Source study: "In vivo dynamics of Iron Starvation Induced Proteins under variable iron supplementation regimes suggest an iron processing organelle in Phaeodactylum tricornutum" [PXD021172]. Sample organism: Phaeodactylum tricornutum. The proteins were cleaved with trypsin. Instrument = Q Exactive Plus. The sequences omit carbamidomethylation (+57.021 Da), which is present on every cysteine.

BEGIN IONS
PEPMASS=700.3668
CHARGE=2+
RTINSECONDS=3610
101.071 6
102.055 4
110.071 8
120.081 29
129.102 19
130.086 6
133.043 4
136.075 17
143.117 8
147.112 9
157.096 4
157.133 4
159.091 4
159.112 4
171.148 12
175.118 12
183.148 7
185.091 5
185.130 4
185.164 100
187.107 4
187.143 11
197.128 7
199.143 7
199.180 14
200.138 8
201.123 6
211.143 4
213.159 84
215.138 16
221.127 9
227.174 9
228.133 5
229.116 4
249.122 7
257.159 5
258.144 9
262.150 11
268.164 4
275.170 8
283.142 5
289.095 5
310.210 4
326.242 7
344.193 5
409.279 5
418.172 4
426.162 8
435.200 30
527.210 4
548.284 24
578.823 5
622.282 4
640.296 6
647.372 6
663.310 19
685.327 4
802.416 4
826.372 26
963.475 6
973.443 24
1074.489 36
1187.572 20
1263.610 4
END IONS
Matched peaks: {"imm(Q)": 101.071, "imm(F)": 120.081, "y1-H2O": 129.102, "y1-NH3": 130.086, "imm(C(cam))": 133.043, "imm(Y)": 136.075, "y1": 147.112, "a2": 185.164, "IT-CO internal": 187.143, "IT-H2O internal": 197.128, "II-CO internal": 199.180, "DL-CO internal": 201.123, "b2": 213.159, "IT internal": 215.138, "TF-CO internal": 221.127, "II internal": 227.174, "DL internal": 229.116, "TF internal": 249.122, "y2-H2O": 257.159, "y2-NH3": 258.144, "y2": 275.170, "CQ internal": 289.095, "b3": 326.242, "b4-H2O": 409.279, "y3-NH3": 418.172, "FYD internal": 426.162, "y3": 435.200, "TFYD internal": 527.210, "y4": 548.284, "y5": 663.310, "y6": 826.372, "y7": 973.443, "y8": 1074.489, "y9": 1187.572}
Rank 1: VIITFYDLCQK
Confidence: 0.99
PTMs: only the fixed ones
Elemental formula: C65H102N14O18S
Precursor error: -1.9 ppm
Intensity explained: 77%
Bond coverage: 9 of 10
Source protein: H(+)-transporting two-sector ATPase (PTTT1_LOCUS9686, A0A8J9X105)
Organism: Phaeodactylum tricornutum
Neutral mass: 1398.719 Da
Order taken from the database: V1-I2